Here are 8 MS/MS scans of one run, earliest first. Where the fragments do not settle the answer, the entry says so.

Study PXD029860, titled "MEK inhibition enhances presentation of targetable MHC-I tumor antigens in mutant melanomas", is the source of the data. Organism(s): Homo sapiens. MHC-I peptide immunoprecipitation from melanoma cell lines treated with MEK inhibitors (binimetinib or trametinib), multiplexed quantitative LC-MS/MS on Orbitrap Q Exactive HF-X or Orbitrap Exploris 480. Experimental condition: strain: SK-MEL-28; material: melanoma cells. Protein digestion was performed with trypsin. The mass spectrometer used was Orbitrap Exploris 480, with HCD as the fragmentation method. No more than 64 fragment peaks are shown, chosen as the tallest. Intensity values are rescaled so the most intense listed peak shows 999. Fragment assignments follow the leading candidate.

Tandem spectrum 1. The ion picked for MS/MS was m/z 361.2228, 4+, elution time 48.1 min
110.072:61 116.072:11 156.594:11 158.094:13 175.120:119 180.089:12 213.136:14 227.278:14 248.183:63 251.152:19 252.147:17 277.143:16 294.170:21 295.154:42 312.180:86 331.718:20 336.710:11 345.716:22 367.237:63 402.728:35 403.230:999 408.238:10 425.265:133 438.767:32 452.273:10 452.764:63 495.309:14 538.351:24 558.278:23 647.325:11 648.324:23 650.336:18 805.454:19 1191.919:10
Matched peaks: y(1) +R at 175.120, y(2) +H at 312.180, y(2)^2 at 156.594, y(3) +I at 425.265, y(3)^2 at 213.136, y(4) +L at 538.351, y(1)-NH3 at 158.094, y(2)-H2O at 294.170, y(2)-NH3 at 295.154, y(3)-NH3 at 408.238, immonium H at 110.072
Match: [+229.1629]-EIIGYVLIHR
Confidence: 60%
Runners-up: [+229.1629]-EIIGYVLHIR, 15%
Two adjacent residues could be the other way round.

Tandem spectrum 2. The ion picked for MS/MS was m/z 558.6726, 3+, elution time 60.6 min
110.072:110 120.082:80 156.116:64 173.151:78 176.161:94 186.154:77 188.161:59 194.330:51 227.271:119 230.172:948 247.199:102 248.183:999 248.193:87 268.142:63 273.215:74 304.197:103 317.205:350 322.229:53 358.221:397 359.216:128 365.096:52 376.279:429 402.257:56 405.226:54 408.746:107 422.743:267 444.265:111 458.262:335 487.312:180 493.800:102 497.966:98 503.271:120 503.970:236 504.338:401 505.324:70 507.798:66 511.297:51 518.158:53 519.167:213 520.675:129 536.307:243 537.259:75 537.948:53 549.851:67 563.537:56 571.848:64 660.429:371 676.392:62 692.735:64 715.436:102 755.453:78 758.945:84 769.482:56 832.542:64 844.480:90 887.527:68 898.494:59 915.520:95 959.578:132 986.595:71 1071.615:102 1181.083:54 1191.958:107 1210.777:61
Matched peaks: y(1) +K[+229.1629] at 376.279, y(2) +Q at 504.338, y(4) +GV at 660.429, y(7) +EAV at 959.578, b(4) at 715.436, b(4)^2 at 358.221, b(5) +E at 844.480, b(5)^2 at 422.743, b(6) +A at 915.520, b(6)^2 at 458.262, b(7)^2 +V at 507.798, b(8) +G at 1071.615, b(8)^2 at 536.307, y(2)-NH3 at 487.312, b(6)-NH3 at 898.494, a(6) at 887.527, cleaved tag at 230.172
Match: [+229.1629]-RTLDEAVGVQK[+229.1629]
Confidence: 99%
Runners-up: none
Mods: a TMT 6/10/11-plex tag on the N-terminus and a TMT 6/10/11-plex tag on K11; Calculated mass: 1672.9878 Da; From protein: Bridge-like lipid transfer protein family member 2 (BLTP2, Q14667)

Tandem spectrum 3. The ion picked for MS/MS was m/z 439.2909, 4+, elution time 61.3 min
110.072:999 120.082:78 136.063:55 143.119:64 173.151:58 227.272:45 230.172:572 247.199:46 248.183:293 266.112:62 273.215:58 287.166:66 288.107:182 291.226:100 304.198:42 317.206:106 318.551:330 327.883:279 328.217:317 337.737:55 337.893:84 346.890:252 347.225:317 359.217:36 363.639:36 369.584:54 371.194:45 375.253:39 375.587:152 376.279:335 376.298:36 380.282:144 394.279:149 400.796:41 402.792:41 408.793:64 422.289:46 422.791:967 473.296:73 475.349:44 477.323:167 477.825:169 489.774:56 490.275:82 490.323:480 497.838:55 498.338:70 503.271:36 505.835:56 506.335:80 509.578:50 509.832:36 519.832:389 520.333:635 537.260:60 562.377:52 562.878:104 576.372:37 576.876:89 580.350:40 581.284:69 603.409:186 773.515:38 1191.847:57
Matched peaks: y(1) +K[+229.1629] at 376.279, y(2) +N at 490.323, y(3) +I at 603.409, y(5) +GL at 773.515, y(6)^3 +H at 304.198, b(2)^2 +[+229.1629]-K[+229.1629]S at 337.737, b(3)^2 +L at 394.279, b(4)^2 +G at 422.791, b(5)^3 +H at 327.883, b(6)^2 +G at 519.832, b(6)^3 at 346.890, b(7)^2 +L at 576.372, y(2)-NH3 at 473.296, immonium H at 110.072, cleaved tag at 230.172, b(5)^3 isotope at 328.217, b(6)^3 isotope at 347.225
Match: [+229.1629]-K[+229.1629]SLGHGLINK[+229.1629]
Confidence: 99%
Runners-up: none
Mods: a TMT 6/10/11-plex tag on the N-terminus, a TMT 6/10/11-plex tag on K1 and a TMT 6/10/11-plex tag on K10; Calculated mass: 1753.1183 Da; From protein: WD repeat-containing protein 36 (WDR36, Q8NI36)

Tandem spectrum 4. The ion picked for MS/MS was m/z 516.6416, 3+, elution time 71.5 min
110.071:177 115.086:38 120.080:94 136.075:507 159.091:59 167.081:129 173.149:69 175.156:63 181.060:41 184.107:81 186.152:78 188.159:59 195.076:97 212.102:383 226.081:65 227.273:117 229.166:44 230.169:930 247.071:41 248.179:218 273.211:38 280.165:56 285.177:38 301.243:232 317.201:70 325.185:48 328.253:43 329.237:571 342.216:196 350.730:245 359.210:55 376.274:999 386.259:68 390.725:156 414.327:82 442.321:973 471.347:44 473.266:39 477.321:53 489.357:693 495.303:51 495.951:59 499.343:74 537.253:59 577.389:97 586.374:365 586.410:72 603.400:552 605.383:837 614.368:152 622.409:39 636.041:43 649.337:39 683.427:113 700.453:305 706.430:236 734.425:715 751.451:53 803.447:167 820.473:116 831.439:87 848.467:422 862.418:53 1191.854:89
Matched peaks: y(1) +K[+229.1629] at 376.274, y(2) +L at 489.357, y(3) +N at 603.400, y(4) +P at 700.453, y(4)^2 at 350.730, b(1) +[+229.1629]-V at 329.237, b(2) +L at 442.321, b(3) +Y at 605.383, b(4) +E at 734.425, b(5) +N at 848.467, y(2)-H2O at 471.347, y(3)-NH3 at 586.374, y(4)-NH3 at 683.427, y(4)-NH3^2 at 342.216, b(5)-NH3 at 831.439, a(1) at 301.243, a(2) at 414.327, a(3) at 577.389, a(4) at 706.430, a(5) at 820.473, internal NP-CO at 184.107, internal NP at 212.102, internal PNL at 325.185, immonium Y at 136.075, cleaved tag at 230.169
Match: [+229.1629]-VLYENPNLK[+229.1629]
Confidence: 99%
Runners-up: none
Mods: a TMT 6/10/11-plex tag on the N-terminus and a TMT 6/10/11-plex tag on K9; Calculated mass: 1546.9125 Da; From protein: Cytoplasmic dynein 1 heavy chain 1 (DYNC1H1, Q14204)

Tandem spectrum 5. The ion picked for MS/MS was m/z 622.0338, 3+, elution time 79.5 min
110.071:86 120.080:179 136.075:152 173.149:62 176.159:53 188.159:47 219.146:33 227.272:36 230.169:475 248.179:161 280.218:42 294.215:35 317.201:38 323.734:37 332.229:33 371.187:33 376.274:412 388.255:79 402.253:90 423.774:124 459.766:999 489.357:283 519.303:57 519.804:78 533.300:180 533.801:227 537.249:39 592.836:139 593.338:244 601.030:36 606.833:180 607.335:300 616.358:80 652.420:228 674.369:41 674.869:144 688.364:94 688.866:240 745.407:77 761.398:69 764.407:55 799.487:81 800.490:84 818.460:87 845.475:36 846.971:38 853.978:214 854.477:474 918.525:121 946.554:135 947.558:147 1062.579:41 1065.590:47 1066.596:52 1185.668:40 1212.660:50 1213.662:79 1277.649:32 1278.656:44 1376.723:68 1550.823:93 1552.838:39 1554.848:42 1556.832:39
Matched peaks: y(1) +K[+229.1629] at 376.274, y(2) +I at 489.357, y(3) +Y at 652.420, y(4) +F at 799.487, y(5) +F at 946.554, y(8) +SED at 1277.649, b(1)^2 +[+229.1629]-K[+229.1629] at 294.215, b(3)^2 +SE at 402.253, b(4) +D at 918.525, b(4)^2 at 459.766, b(5) +F at 1065.590, b(5)^2 at 533.300, b(6) +F at 1212.660, b(6)^2 at 606.833, b(7)^2 +Y at 688.364, prec-NH3^3 at 616.358, immonium F at 120.080, immonium Y at 136.075, cleaved tag at 230.169, b(5)^2 isotope at 533.801, y(5) isotope at 947.558, b(5) isotope at 1066.596, y(8) isotope at 1278.656
Match: [+229.1629]-K[+229.1629]SEDFFYIK[+229.1629]
Confidence: 99%
Runners-up: none
Mods: a TMT 6/10/11-plex tag on the N-terminus, a TMT 6/10/11-plex tag on K1 and a TMT 6/10/11-plex tag on K9; Calculated mass: 1863.0751 Da; From protein: Leucine zipper putative tumor suppressor 1 (LZTS1, Q9Y250)

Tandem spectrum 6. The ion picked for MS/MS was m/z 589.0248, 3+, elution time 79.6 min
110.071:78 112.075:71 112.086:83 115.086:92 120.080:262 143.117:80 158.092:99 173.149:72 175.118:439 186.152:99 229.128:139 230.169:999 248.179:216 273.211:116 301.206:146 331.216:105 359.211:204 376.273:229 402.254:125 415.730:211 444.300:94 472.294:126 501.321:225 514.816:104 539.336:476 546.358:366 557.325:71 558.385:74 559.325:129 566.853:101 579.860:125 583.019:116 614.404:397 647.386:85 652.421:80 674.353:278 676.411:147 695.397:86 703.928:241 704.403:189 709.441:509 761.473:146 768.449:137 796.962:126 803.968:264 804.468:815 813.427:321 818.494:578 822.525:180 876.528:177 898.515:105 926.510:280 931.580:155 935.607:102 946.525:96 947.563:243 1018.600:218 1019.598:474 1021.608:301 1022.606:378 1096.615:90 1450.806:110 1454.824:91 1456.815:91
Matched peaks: y(1) +K[+229.1629] at 376.273, y(2) +Y at 539.336, y(3) +I at 652.421, y(4) +G at 709.441, y(5) +I at 822.525, y(6) +L at 935.607, y(7)^2 +R at 546.358, y(9)^2 +SD at 647.386, y(10)^2 +I at 703.928, b(1) +[+229.1629]-E at 359.211, b(2) +I at 472.294, b(3) +S at 559.325, b(4) +D at 674.353, b(5)^2 +R at 415.730, b(8)^2 +LIG at 557.325, b(10)^2 +IY at 695.397, b(5)-NH3 at 813.427, b(6)-NH3 at 926.510, b(8)-NH3 at 1096.615, a(1) at 331.216, a(2) at 444.300, prec-H2O^3 at 583.019, immonium R-NH3 at 112.086, cleaved tag at 230.169
Match: [+229.1629]-EISDRLIGIYK[+229.1629]
Confidence: 99%
Runners-up: none
Mods: a TMT 6/10/11-plex tag on the N-terminus and a TMT 6/10/11-plex tag on K11; Calculated mass: 1764.0551 Da; From protein: Structural maintenance of chromosomes protein 4 (SMC4, Q9NTJ3)

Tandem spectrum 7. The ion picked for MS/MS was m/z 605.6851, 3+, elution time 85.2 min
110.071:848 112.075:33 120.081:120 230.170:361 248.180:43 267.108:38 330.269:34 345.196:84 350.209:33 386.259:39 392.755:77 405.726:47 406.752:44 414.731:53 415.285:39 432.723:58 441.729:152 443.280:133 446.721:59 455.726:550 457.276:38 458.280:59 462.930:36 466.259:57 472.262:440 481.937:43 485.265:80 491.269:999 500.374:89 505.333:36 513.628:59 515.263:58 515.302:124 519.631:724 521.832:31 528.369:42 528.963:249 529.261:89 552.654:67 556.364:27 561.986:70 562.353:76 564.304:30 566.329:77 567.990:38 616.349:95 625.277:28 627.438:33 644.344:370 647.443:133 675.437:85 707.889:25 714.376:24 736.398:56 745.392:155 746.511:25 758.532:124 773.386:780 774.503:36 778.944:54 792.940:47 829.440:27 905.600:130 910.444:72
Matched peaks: y(5) at 758.532, y(6) +F at 905.600, y(7)^2 +H at 521.832, b(1) +[+229.1629]-D at 345.196, b(2) +L at 458.280, b(3) +G at 515.302, b(4) +E at 644.344, b(5) +E at 773.386, b(6) +H at 910.444, b(6)^2 at 455.726, b(7)^2 +F at 529.261, b(8)^2 +K[+229.1629] at 707.889, b(9)^2 +G at 736.398, b(10)^2 +L at 792.940, b(6)-H2O^2 at 446.721, a(4) at 616.349, a(5) at 745.392, internal EH at 267.108, internal K[+229.1629]G at 415.285, internal FK[+229.1629] at 505.333, internal K[+229.1629]GL at 528.369, internal FK[+229.1629]G at 562.353, internal K[+229.1629]GLV at 627.438, internal FK[+229.1629]GL at 675.437, immonium H at 110.071, immonium F at 120.081, cleaved tag at 230.170
Match: [+229.1629]-DLGEEHFK[+229.1629]GLVL
Confidence: 99%
Runners-up: none
Mods: a TMT 6/10/11-plex tag on the N-terminus and a TMT 6/10/11-plex tag on K8; Calculated mass: 1814.0344 Da; From protein: Albumin (ALB, P02769)

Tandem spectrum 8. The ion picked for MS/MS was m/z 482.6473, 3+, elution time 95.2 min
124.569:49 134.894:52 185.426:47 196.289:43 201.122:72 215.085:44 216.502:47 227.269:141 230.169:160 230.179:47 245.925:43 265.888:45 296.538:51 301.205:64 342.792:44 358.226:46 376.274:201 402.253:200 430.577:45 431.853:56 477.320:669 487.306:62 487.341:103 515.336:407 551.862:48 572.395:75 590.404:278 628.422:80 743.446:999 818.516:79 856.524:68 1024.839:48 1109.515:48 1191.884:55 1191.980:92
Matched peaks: y(1) +K[+229.1629] at 376.274, y(2) +T at 477.320, y(3) +L at 590.404, y(5) +DI at 818.516, b(1) +[+229.1629]-A at 301.205, b(2) +T at 402.253, b(3) +I at 515.336, b(4) +I at 628.422, b(5) +D at 743.446, b(6) +I at 856.524, y(3)-H2O at 572.395, a(3) at 487.341, cleaved tag at 230.169
Match: [+229.1629]-ATIIDILTK[+229.1629]
Confidence: 99%
Runners-up: none
Mods: a TMT 6/10/11-plex tag on the N-terminus and a TMT 6/10/11-plex tag on K9; Calculated mass: 1444.9271 Da; From protein: Annexin A1 (ANXA1, P04083)